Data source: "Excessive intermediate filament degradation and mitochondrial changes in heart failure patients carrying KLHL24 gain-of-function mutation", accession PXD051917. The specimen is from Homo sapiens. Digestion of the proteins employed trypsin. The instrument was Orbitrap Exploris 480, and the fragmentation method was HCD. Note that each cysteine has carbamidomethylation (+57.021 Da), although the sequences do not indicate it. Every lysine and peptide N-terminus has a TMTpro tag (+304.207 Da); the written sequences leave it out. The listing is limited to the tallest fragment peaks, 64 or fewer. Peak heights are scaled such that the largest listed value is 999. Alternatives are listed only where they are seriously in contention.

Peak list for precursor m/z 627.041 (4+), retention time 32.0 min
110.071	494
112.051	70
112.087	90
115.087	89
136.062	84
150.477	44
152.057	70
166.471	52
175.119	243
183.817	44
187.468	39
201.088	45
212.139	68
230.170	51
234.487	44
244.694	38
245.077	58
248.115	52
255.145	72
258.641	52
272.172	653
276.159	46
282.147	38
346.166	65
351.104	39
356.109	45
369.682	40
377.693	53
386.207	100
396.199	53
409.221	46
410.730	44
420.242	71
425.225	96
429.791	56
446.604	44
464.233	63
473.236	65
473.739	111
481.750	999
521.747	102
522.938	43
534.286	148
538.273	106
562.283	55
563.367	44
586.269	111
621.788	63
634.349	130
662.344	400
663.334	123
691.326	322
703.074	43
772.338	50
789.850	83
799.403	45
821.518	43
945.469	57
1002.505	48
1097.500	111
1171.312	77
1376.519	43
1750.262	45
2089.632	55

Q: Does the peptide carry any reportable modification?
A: None to report.

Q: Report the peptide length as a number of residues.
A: 19 residues long.

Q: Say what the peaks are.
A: 175.12 (y1) | 272.17 (y2) | 538.27 (y4) | 481.75 (y8(2+)) | 789.85 (y14(2+)) | 420.24 (b1) | 534.29 (b2) | 662.34 (b3) | 799.40 (b4) | 464.23 (b5(2+)) | 521.75 (b6(2+)) | 586.27 (b7(2+)) | 621.79 (b8(2+)) | 772.34 (b11(2+)) | 255.15 (y2-NH3) | 396.20 (y6-NH3(2+)) | 945.47 (y8-NH3) | 473.24 (y8-NH3(2+)) | 634.35 (a3) | 201.09 (internal EA) | 245.08 (internal DE) | 425.23 (internal PGNR) | 562.28 (internal PGNRH) | 691.33 (internal PGNRHE) | 110.07 (immonium H) | 112.09 (immonium R-NH3)

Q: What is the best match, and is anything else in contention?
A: DNQHQDEAEGDPGNRHEPR (99%)

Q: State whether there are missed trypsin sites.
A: 1 in total, after R15.

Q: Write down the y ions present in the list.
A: y1, y2, y4, y8 and y14.

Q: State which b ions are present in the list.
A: b1, b2, b3, b4, b5, b6, b7, b8 and b11.